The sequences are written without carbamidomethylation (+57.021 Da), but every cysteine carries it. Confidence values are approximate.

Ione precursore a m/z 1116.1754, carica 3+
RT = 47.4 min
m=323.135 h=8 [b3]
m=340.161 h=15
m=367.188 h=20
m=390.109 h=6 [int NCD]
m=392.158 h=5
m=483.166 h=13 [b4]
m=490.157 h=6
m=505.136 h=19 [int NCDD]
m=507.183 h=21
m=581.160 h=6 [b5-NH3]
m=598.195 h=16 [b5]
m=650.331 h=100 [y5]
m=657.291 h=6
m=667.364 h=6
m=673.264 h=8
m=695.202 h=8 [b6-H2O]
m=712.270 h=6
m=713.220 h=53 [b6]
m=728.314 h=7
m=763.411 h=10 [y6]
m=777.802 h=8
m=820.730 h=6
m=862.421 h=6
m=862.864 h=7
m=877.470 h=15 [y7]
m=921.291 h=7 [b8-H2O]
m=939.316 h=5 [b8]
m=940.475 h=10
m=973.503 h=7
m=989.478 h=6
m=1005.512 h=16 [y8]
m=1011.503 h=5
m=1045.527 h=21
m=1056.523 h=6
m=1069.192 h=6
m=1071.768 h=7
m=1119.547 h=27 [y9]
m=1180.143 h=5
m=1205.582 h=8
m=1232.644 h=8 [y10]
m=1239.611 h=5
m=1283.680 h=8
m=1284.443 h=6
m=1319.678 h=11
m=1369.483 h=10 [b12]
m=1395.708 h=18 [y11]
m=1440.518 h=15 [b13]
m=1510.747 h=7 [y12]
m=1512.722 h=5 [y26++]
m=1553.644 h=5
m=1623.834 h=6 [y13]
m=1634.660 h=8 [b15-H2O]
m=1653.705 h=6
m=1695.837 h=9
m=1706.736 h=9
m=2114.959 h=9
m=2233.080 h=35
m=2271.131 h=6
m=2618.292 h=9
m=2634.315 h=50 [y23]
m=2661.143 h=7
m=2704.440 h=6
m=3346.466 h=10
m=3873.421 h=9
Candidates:
* [-17.0265]-QPNCDDPETEEAALVAIDYINQNLPWGYK - 0.99
Modifications: cyclisation to pyroglutamate on the N-terminus | Calculated monoisotopic mass: 3345.5136 Da | Precursor mass error: -2.8 ppm | Measured neutral mass: 3345.504 Da | Stretches of unproven order: Q1-N3, P7-E8, T9-A12, L14-A16, P25-K29

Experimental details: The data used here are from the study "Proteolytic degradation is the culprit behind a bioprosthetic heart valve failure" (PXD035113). The sample was prepared from Homo sapiens. Protein digestion was performed with trypsin. The peptides were measured on maXis.